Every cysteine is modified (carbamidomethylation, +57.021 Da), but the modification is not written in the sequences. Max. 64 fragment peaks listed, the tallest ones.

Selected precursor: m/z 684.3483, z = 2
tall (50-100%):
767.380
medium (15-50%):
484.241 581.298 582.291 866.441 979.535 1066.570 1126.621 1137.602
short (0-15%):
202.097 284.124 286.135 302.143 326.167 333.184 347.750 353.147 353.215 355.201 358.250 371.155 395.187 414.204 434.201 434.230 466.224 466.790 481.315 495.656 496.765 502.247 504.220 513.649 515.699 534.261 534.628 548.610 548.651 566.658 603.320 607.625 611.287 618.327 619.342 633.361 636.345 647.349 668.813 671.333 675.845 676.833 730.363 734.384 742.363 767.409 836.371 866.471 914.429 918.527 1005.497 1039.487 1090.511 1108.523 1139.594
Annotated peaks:
y3 +SAR 333.184
y4 +T 434.230
y5 +F 581.298
y6 +W 767.380
y7 +V 866.441
y8 +L 979.535
y9 +S 1066.570
y10 +A 1137.602
b5 502.247
b3-18 284.124
b4-18 371.155
b5-18 484.241
parent-17^2 675.845
Ranked matches:
  TEASLVWFTSAR (0.99)
Modifications: none
Calculated mass: 1366.6881 Da
Precursor error: -4.4 ppm
Intensity explained: 47%
Cleavages seen: 8 of 11
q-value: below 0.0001
Source protein: DNA polymerase subunit gamma-2 (POLG2, Q0VC30)
Protein's organism: Bos taurus
Residues whose order the peaks leave open: T1-E2, S10-R12

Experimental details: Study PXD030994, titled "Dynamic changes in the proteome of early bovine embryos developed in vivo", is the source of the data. Sampled organism(s): Bos taurus. The sample: strain: Holstein (donor dams); material: pooled embryos; setting: developed in vivo; time: 8-12 cell stage. Enzyme used for proteolysis: trypsin. The mass spectrometer used for acquisition was timsTOF Pro.